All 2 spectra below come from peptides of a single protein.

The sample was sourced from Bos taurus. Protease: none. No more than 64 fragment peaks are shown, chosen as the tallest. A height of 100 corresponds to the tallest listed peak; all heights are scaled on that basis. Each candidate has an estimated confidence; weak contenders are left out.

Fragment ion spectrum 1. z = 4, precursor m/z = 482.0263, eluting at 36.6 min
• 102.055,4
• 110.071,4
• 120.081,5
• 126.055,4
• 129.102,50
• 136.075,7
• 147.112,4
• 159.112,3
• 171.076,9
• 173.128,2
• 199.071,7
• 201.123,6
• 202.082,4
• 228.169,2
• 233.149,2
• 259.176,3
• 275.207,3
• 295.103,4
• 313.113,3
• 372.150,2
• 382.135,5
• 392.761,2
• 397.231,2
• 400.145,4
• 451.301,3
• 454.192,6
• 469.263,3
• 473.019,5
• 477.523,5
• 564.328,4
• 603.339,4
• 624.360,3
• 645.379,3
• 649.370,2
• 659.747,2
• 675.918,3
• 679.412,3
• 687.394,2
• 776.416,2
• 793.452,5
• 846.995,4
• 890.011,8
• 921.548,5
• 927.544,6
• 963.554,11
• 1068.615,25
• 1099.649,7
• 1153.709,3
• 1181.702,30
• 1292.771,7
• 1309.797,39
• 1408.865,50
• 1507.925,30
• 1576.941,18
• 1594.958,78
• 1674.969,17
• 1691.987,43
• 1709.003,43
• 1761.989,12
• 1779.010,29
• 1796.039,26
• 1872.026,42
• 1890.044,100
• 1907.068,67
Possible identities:
1. ESNSVVKIFKNFKEKK (prob. 0.99)
What each peak is:
- 102.055: a1
- 120.081: immonium F
- 129.102: y1-18
- 147.112: y1
- 199.071: b2-18
- 202.082: int(SN)
- 228.169: int(VK)
- 275.207: y2
- 313.113: b3-18
- 397.231: y6(2+)
- 400.145: b4-18
- 477.523: precursor-18(4+)
- 679.412: y5
- 793.452: y6
- 921.548: y7
- 1068.615: y8
- 1181.702: y9
- 1292.771: y10-17
- 1309.797: y10
- 1408.865: y11
- 1507.925: y12
- 1576.941: y13-18
- 1594.958: y13
- 1691.987: y14-17
- 1709.003: y14
- 1796.039: y15

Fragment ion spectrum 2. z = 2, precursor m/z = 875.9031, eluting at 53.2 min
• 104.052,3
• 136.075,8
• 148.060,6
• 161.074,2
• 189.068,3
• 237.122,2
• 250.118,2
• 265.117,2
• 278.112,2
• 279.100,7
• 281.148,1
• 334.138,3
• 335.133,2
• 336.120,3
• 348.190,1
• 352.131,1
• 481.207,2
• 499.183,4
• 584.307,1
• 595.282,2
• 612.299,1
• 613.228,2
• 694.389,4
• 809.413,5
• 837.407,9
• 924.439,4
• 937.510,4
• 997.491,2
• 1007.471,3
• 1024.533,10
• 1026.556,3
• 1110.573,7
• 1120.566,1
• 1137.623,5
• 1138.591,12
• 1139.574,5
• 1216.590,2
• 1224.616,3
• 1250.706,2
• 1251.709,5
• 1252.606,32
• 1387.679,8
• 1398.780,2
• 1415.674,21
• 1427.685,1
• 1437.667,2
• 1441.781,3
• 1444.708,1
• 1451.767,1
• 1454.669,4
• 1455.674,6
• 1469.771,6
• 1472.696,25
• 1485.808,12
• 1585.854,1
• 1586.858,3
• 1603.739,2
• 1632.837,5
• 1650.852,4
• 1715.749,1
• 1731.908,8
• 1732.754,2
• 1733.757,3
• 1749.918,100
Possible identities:
1. SSTYRLESTLNYGME (prob. 0.99)
What each peak is:
- 104.052: immonium M
- 136.075: immonium Y
- 148.060: y1
- 279.100: y2
- 335.133: int(NYG)
- 336.120: y3
- 352.131: int(YGM)
- 499.183: y4
- 595.282: b5
- 613.228: y5
- 837.407: b7
- 924.439: b8
- 1007.471: b9-18
- 1120.566: b10-18
- 1224.616: a11
- 1252.606: b11
- 1387.679: a12
- 1415.674: b12
- 1444.708: a13
- 1455.674: b13-17
- 1472.696: b13
- 1603.739: b14
Likely co-fragmented peptide: YTSFLLSKDGRTVYV (2+, m/z 874.97): b2 265.117, y2 281.148, b5 612.299, y6 694.389, y7 809.413, y8 937.510, y9 1024.533, y10 1137.623, y11 1250.706, y14 1585.854

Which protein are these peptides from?
Coatomer subunit beta' (COPB2, P35605).

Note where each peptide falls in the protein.
SSTYRLESTLNYGME (258-272), ESNSVVKIFKNFKEKK (407-422).

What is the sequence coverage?
Coverage by residue: 31 of 906 (3%).